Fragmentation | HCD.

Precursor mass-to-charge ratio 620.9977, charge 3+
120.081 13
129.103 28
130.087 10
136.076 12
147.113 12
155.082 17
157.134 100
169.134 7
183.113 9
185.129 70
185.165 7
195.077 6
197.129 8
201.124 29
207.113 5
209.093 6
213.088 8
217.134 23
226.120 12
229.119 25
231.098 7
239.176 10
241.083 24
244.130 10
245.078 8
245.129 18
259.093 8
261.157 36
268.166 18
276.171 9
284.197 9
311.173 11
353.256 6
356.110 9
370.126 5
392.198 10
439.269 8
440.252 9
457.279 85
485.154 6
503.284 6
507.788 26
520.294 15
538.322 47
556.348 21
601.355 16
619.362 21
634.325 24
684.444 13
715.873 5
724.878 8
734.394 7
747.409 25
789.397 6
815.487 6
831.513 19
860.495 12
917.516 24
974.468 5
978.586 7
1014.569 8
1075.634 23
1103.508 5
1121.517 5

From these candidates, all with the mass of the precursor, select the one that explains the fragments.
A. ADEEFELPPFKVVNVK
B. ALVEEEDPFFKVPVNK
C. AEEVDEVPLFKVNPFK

The answer is ALVEEEDPFFKVPVNK, option B. The counts of b and y ions that match are 1 for A, 13 for B and 2 for C.

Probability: 99%
Identified fragments:
157.134 → a2
457.279 → y4
185.129 → b2
538.322 → y9^2+
261.157 → y2
201.124 → VE-28 internal
129.103 → y1-18
229.119 → VE internal
241.083 → EE-18 internal
1075.634 → y9
217.134 → PF-28 internal
619.362 → PFFKV internal
556.348 → y5
831.513 → y7
245.129 → PF internal
520.294 → PFFK internal
684.444 → y6
120.081 → imm F
147.113 → y1
311.173 → PVN internal
244.130 → y2-17
130.087 → y1-17
392.198 → PFF internal
276.171 → FK internal
284.197 → b3
440.252 → y4-17
259.093 → EE internal
197.129 → VP internal
213.088 → DP internal
245.078 → ED internal
439.269 → y4-18
724.878 → y12^2+
978.586 → y8
169.134 → VP-28 internal
231.098 → EE-28 internal
789.397 → y13^2+
715.873 → y12-18^2+